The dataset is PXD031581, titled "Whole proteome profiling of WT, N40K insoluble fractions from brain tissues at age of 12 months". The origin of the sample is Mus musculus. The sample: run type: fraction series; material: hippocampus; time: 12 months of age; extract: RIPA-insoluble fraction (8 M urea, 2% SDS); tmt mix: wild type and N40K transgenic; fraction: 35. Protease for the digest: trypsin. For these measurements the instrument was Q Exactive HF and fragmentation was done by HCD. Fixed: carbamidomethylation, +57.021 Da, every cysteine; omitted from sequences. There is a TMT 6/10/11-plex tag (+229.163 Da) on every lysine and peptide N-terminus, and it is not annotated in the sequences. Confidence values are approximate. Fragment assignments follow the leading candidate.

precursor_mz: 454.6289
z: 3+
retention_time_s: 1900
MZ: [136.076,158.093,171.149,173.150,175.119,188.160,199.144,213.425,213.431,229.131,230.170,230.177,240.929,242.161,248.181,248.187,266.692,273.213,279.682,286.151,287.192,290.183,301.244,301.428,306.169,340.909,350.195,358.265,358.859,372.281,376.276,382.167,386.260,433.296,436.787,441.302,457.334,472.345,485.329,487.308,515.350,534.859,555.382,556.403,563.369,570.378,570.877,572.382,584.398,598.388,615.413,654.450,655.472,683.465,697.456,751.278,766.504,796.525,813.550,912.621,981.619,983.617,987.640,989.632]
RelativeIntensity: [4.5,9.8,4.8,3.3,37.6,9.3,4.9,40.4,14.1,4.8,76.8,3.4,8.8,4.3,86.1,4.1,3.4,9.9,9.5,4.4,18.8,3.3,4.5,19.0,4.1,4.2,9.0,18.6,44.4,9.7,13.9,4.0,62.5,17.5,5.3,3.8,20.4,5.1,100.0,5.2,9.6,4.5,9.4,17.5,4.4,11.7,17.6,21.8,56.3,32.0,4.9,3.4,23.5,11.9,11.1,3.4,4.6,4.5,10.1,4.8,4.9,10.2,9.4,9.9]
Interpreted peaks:
158.093,y1-NH3
175.119,y1
230.170,intact tag
266.692,y2^2
287.192,b1
358.265,a2
386.260,b2
433.296,p-CH4SO^3
457.334,a3
485.329,b3
515.350,y2-NH3
556.403,a4
584.398,b4
615.413,y3-CH4SO
655.472,a5
683.465,b5
766.504,b6-CH4SO
813.550,y5-CH4SO
912.621,y6-CH4SO
Best hit: GVVVVM(ox)KR (confidence 0.99)
Calculated monoisotopic mass: 1360.8630 Da | Bonds covered: 7 of 7 | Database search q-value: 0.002 | From protein: Large ribosomal subunit protein eL28 (Rpl28, P41105) | Taxon: Mus musculus | Neutral mass: 1360.865 Da | Order not fixed by the main ion series: none